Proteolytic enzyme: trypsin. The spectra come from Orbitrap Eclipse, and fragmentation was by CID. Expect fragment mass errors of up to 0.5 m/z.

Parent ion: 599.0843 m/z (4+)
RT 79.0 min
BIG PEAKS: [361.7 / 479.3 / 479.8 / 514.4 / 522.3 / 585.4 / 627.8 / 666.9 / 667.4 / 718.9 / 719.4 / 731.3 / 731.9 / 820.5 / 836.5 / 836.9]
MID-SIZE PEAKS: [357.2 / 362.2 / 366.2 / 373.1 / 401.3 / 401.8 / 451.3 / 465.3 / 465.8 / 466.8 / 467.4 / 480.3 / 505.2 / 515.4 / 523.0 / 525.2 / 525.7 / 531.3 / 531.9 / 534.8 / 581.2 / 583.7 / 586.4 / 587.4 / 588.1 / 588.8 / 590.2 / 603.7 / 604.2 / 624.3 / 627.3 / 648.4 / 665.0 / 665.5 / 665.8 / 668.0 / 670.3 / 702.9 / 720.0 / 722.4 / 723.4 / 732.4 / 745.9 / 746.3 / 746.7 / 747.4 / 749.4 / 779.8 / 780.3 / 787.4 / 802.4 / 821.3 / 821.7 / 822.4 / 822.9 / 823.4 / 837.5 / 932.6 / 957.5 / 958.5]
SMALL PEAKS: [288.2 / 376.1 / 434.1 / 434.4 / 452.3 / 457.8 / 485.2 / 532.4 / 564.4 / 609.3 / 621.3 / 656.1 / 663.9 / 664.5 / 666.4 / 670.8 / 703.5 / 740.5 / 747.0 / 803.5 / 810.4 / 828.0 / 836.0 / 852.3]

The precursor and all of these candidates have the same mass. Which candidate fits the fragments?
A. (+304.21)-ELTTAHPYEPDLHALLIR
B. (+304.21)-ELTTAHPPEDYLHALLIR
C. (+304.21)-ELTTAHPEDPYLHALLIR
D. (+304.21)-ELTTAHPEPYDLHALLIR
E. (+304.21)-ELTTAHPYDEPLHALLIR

Chosen: E ((+304.21)-ELTTAHPYDEPLHALLIR). Matches among the b and y ions: 28 for A, 26 for B, 27 for C, 26 for D and 33 for E.

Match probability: 99%
Peaks accounted for:
y2: 288.2
y3: 401.3
y4: 514.4
y5: 585.4
y6: 722.4
y6++: 361.7
y8: 932.6
y8++: 466.8
y9++: 531.3
y12++: 718.9
y14++: 822.9
b1: 434.1
b3: 648.4
b4: 749.4
b5: 820.5
b6: 957.5
b6++: 479.3
b9++: 666.9
b10++: 731.3
b12++: 836.5
y4 M+1: 515.4
y5 M+1: 586.4
y6 M+1: 723.4
b5 M+1: 821.3
b6 M+1: 958.5